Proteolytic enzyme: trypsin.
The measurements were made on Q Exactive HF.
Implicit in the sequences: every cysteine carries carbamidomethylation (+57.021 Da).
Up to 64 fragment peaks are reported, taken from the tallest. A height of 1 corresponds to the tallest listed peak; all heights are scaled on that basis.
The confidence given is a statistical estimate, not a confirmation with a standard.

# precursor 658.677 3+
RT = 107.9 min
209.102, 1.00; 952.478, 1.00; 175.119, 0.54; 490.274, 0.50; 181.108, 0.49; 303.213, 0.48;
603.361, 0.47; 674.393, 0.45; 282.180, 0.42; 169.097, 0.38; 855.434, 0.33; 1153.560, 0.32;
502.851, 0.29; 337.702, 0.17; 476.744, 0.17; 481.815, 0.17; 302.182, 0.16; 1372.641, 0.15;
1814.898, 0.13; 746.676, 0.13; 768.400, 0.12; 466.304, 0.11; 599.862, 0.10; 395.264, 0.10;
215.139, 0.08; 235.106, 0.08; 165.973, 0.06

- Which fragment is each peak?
    175.12 y(1) +R
  303.21 y(2) +K
  768.40 y(6)
  855.43 y(7) +S
  952.48 y(8) +P
  476.74 y(8)++
  1153.56 y(10) +SN
  209.10 b(2) +HA
  490.27 b(5) +PAI
  603.36 b(6) +L
  302.18 b(6)++
  674.39 b(7) +A
  337.70 b(7)++
  181.11 a(2)
  169.10 int. AP
  235.11 int. FS
  282.18 int. PAI
  395.26 int. PAIL
  466.30 int. PAILA

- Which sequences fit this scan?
  HAPAILAFSNPSTNSYKR (0.99)

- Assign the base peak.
  m/z: 209.102 | Ion: b(2) | Description: the first 2 residues (HA), charge 1+

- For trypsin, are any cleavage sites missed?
  1 left uncut: after K17.

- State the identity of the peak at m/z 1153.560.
  The peak at m/z 1153.560 belongs to y(10), i.e. the last 10 residues (SNPSTNSYKR), charge 1+.